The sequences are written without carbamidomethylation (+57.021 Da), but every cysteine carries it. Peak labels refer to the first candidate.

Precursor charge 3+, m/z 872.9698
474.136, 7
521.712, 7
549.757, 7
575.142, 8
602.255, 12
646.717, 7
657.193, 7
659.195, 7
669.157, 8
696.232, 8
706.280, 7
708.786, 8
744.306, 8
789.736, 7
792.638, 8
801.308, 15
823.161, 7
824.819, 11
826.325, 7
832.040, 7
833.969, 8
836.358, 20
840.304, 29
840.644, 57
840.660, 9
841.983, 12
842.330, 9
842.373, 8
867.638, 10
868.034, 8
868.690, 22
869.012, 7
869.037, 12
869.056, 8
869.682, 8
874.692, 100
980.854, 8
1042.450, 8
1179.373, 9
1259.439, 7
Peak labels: y12++ at 801.308 | y15++ +EDD at 980.854 | y18++ +S[+79.9663]DD at 1179.373 | b5+ at 657.193 | prec-H3PO4+++ at 840.304 | prec-H3PO4+++ isotope at 840.644
Ranked matches:
#1 KMS[+79.9663]DDEDDDEEEY[+79.9663]GKEEHEK - uncertain

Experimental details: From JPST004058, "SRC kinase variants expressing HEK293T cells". The biological material was derived from Homo sapiens. Sample conditions: strain: HEK293T; material: cell lysate; extract: TiO2 phosphopeptide enrichment. The digestion used trypsin.